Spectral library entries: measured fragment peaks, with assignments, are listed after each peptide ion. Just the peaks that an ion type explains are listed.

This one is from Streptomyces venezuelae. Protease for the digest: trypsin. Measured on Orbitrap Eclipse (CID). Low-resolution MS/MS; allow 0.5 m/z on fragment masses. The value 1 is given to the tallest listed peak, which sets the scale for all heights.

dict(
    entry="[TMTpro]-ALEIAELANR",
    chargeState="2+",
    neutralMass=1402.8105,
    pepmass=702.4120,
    ms2=[(272.21,0.05,"y2-17"),(343.29,0.05,"y3-17"),(348.31,0.09,"a1"),(376.30,0.37,"b1"),(456.25,0.05,"y4-17"),(473.36,0.70,"y4"),(474.19,0.04,"y4 M+1"),(489.41,0.26,"b2"),(602.36,0.08,"y5"),(618.50,0.52,"b3"),(673.42,0.22,"y6"),(693.80,1.00,"p-18(2+)"),(731.55,0.34,"b4"),(786.55,0.44,"y7"),(787.52,0.02,"y7 M+1"),(802.56,0.22,"b5"),(915.59,0.31,"y8"),(931.65,0.93,"b6"),(1028.68,0.68,"y9"),(1029.66,0.02,"y9 M+1"),(1044.73,0.28,"b7"),(1115.75,0.24,"b8"),(1229.82,0.25,"b9"),(1230.84,0.10,"b9 M+1")]
)
Match probability: 0.99

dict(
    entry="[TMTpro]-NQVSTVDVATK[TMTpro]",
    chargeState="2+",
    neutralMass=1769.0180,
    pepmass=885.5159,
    ms2=[(547.39,0.25,"b2"),(552.43,0.26,"y2"),(623.53,0.38,"y3"),(646.46,0.35,"b3"),(722.53,0.41,"y4"),(723.43,0.10,"y4 M+1"),(733.53,0.20,"b4"),(834.54,0.16,"b5"),(835.66,0.09,"b5 M+1"),(837.62,0.40,"y5"),(876.62,1.00,"p-18(2+)"),(915.70,0.14,"b6-18"),(933.63,0.26,"b6"),(1048.60,0.57,"b7"),(1124.79,0.54,"y8"),(1147.78,0.40,"b8"),(1218.80,0.35,"b9"),(1223.72,0.29,"y9"),(1319.72,0.27,"b10"),(1351.85,0.18,"y10")]
)
Match probability: 0.99

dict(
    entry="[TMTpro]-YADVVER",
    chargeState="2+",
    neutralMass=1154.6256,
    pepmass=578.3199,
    ms2=[(175.15,0.07,"y1"),(287.10,0.03,"y2-17"),(386.26,0.03,"y3-17"),(468.30,0.08,"b1"),(502.34,0.99,"y4"),(503.30,0.05,"y4 M+1"),(539.37,0.03,"b2"),(569.34,0.09,"p-18(2+)"),(654.37,1.00,"b3"),(688.47,0.08,"y6"),(753.51,0.12,"b4"),(852.59,0.22,"b5"),(981.61,0.35,"b6"),(982.59,0.02,"b6 M+1")]
)
Match probability: 0.99

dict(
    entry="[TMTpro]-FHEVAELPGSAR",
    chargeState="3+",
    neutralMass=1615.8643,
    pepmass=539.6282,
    ms2=[(244.16,0.02,"y5(2+)"),(295.25,0.06,"b2(2+)"),(359.75,0.42,"b3(2+)"),(390.22,0.03,"y4"),(409.36,0.53,"b4(2+)"),(444.77,0.33,"b5(2+)"),(452.39,0.05,"b1"),(487.28,0.75,"y5"),(488.29,0.07,"y5 M+1"),(509.37,1.00,"b6(2+)"),(533.68,0.10,"p-18(3+)"),(565.75,0.58,"b7(2+)"),(589.40,0.06,"b2"),(590.41,0.01,"b2 M+1"),(600.42,0.16,"y6"),(718.43,0.03,"b3"),(729.47,0.20,"y7"),(730.40,0.02,"y7 M+1"),(800.50,0.30,"y8"),(801.44,0.05,"y8 M+1"),(817.62,0.02,"b4"),(899.58,0.10,"y9"),(900.41,0.02,"y9 M+1")]
)
Match probability: 0.99